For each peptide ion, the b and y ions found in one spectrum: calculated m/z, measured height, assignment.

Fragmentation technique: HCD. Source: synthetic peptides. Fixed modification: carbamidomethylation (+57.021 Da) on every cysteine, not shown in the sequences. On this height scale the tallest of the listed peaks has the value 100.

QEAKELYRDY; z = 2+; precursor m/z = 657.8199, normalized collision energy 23
182.0812	14	y(1)
258.1085	51	b(2)
329.1456	32	b(3)
453.2092	27	y(3)
493.7507	18	y(7)²⁺
509.7694	25	b(8)²⁺
529.2693	66	y(8)²⁺
567.2829	54	b(9)²⁺
586.2831	13	b(5)
593.7906	19	y(9)²⁺
616.2725	37	y(4)
729.3566	76	y(5)
858.3992	100	y(6)
986.4942	52	y(7)
1057.5312	91	y(8)
1186.5739	10	y(9)

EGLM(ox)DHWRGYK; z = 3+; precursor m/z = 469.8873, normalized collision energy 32
147.1128	35	y(1)
187.0713	4	b(2)
262.1530	6	y(4)²⁺
300.1554	2	b(3)
310.1761	5	y(2)
355.1927	37	y(5)²⁺
367.1976	10	y(3)
423.7221	100	y(6)²⁺
481.2356	70	y(7)²⁺
554.7533	58	y(8)²⁺
631.2746	19	b(10)²⁺
639.8060	15	y(10)²⁺
709.3780	33	y(5)
846.4370	8	y(6)
961.4639	4	y(7)

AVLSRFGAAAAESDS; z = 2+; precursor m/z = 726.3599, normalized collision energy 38
106.0499	33	y(1)
171.1128	80	b(2)
221.0768	67	y(2)
284.1969	14	b(3)
308.1089	27	y(3)
366.2136	2	b(7)²⁺
371.2289	6	b(4)
401.7321	14	b(8)²⁺
437.1514	4	y(4)
437.2507	27	b(9)²⁺
472.7693	6	b(10)²⁺
508.1885	2	y(5)
527.3300	41	b(5)
674.3984	8	b(6)
731.4199	18	b(7)
802.4570	53	b(8)
873.4941	98	b(9)
944.5312	100	b(10)
1015.5684	67	b(11)
1081.4908	6	y(11)
1144.6110	45	b(12)
1168.5229	16	y(12)
1231.6429	4	b(13)
1281.6069	16	y(13)
1346.6699	2	b(14)

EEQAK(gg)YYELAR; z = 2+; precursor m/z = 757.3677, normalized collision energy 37
175.1190	23	y(1)
246.1561	14	y(2)
259.0925	6	b(2)
359.2401	17	y(3)
387.1510	7	b(3)
488.2827	18	y(4)
651.3461	51	y(5)
814.4094	100	y(6)
1056.5472	40	y(7)
1127.5844	43	y(8)
1255.6429	8	y(9)

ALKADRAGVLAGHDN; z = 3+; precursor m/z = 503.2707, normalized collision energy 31
185.1284	22	b(2)
313.2234	8	b(3)
328.1979	1	b(6)²⁺
363.7165	8	b(7)²⁺
384.2605	19	b(4)
391.6932	53	y(8)²⁺
499.2875	12	b(5)
505.2623	28	y(10)²⁺
562.7758	35	y(11)²⁺
655.3886	15	b(6)
662.3419	100	y(13)²⁺
718.8839	3	y(14)²⁺
726.4257	67	b(7)
782.3792	62	y(8)
1009.5174	5	y(10)
1124.5443	3	y(11)
1195.5814	3	y(12)